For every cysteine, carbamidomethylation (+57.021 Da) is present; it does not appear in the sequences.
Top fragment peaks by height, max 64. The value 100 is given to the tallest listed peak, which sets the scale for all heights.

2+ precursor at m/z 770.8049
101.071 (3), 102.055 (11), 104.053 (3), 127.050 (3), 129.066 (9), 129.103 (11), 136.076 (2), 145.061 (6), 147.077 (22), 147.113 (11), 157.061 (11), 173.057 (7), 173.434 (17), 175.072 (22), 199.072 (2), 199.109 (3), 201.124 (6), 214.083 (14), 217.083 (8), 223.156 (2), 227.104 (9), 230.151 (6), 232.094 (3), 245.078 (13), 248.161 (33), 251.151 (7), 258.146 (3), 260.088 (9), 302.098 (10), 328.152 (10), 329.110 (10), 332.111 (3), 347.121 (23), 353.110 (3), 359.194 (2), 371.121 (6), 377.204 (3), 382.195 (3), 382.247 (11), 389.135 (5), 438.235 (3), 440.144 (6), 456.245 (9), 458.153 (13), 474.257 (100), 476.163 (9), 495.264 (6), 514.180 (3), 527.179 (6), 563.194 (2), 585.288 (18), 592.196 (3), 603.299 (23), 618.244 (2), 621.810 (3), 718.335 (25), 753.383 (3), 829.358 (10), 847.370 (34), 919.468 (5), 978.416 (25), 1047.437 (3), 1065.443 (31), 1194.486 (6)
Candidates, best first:
1. SSGDESMEDEPETK [secure]
Modified residues: none
Chemical formula: C59H93N15O31S
Monoisotopic mass: 1539.5883 Da
Precursor error: +4.5 ppm
Cleavages seen: 12 of 13
Neutral mass: 1539.595 Da
Identified fragments:
101.071 3 n/a
102.055 11 imm E
104.053 3 imm M
127.050 3 int. SG-H2O
129.066 9 n/a
129.103 11 y1-H2O
136.076 2 n/a
145.061 6 int. SG
147.077 22 a2
147.113 11 y1
157.061 11 b2-H2O
173.057 7 int. GD
173.434 17 n/a
175.072 22 b2
199.072 2 int. ES-H2O
199.109 3 int. EP-CO
201.124 6 n/a
214.083 14 b3-H2O
217.083 8 int. ES
223.156 2 n/a
227.104 9 int. EP
230.151 6 y2-H2O
232.094 3 b3
245.078 13 int. DE
248.161 33 y2
251.151 7 n/a
258.146 3 n/a
260.088 9 int. SGD
302.098 10 int. GDE
328.152 10 int. PET
329.110 10 b4-H2O
332.111 3 int. DES
347.121 23 b4
353.110 3 n/a
359.194 2 y3-H2O
371.121 6 n/a
377.204 3 y3
382.195 3 n/a
382.247 11 n/a
389.135 5 n/a
438.235 3 n/a
440.144 6 n/a
456.245 9 y4-H2O
458.153 13 b5-H2O
474.257 100 y4
476.163 9 b5
495.264 6 n/a
514.180 3 n/a
527.179 6 n/a
563.194 2 b6
585.288 18 y5-H2O
592.196 3 n/a
603.299 23 y5
618.244 2 n/a
621.810 3 n/a
718.335 25 y6
753.383 3 n/a
829.358 10 y7-H2O
847.370 34 y7
919.468 5 n/a
978.416 25 y8
1047.437 3 y9-H2O
1065.443 31 y9
1194.486 6 y10

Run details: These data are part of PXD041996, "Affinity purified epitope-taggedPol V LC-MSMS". Species sampled: Arabidopsis thaliana. Conditions of this sample: strain: T87 cell line; material: cultured cells; genotype: stably expressing 3xFLAG-10xHis-NRPE1 and GFP; extract: anti-FLAG affinity purified Pol V complex; medium: JPL3 medium. Digestion was done with trypsin. Fragmentation was carried out by HCD, with Q Exactive as the instrument.